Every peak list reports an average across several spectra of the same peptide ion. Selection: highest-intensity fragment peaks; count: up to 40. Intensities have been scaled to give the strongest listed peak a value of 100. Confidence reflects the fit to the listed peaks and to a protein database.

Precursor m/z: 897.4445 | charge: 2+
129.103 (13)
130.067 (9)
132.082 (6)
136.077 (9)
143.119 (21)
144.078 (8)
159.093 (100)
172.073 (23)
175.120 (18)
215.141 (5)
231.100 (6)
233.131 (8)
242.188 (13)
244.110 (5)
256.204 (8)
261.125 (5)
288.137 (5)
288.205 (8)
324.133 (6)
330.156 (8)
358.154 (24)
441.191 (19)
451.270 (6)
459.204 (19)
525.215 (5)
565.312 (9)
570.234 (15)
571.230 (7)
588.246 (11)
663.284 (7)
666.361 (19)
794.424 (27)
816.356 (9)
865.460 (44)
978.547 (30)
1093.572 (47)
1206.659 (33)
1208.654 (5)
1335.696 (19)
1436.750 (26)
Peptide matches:
1. (cam)-GGWTELDLAQTNYLR, 0.99
Mods: carbamidomethylation on the N-terminus
Molecular formula: C79H120N22O26
Theoretical neutral mass: 1792.8744 Da
Share of listed intensity explained: 83%
Backbone bonds with an ion: 13 of 14
Protein match: Ribosomal large subunit pseudouridine synthase B (rluB, P37765)
Protein positions: 227-241
Order not fixed by the main ion series: G1-G2
Peak annotations: y1 (175.120), y2 (288.205), y3 (451.270), y4 (565.312), y5 (666.361), y6 (794.424), y7 (865.460), y8 (978.547), y9 (1093.572), y10 (1206.659), y11 (1335.696), y12 (1436.750), b2 (172.073), b3 (358.154), b4 (459.204), b5 (588.246), b7 (816.356), b4-H2O (441.191), b5-H2O (570.234), a2 (144.078), a3 (330.156), int TE (231.100), int GW (244.110), int WT (288.137), immonium Y (136.077), immonium W (159.093), b5-H2O iso1 (571.230)

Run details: The biological material was derived from Escherichia coli. The peptide ions were fragmented by HCD.